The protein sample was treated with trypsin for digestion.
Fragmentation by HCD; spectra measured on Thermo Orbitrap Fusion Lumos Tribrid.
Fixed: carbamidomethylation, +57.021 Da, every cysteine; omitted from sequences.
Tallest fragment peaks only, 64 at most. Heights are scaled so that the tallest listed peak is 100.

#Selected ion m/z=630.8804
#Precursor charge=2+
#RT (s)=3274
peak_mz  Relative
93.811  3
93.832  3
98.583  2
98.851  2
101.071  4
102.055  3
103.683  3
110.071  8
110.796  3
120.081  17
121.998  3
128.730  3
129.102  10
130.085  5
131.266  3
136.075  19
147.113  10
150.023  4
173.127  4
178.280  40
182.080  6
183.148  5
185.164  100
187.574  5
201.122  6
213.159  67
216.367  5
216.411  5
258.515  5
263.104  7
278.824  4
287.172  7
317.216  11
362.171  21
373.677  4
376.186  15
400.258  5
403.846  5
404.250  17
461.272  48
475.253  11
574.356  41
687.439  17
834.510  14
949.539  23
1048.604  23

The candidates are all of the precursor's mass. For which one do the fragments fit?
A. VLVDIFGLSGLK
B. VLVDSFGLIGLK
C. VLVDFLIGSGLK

(C)
Totals of matched b and y ions: 8 for A, 6 for B and 10 for C.

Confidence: confident, 99%
Identified fragments:
120.081  imm F
129.102  y1-H2O
130.085  y1-NH3
147.113  y1
185.164  a2
213.159  b2
263.104  DF internal
317.216  y3
362.171  VDF internal
376.186  DFL internal
404.250  y4
461.272  y5
475.253  LVDF internal
574.356  y6
687.439  y7
834.510  y8
949.539  y9
1048.604  y10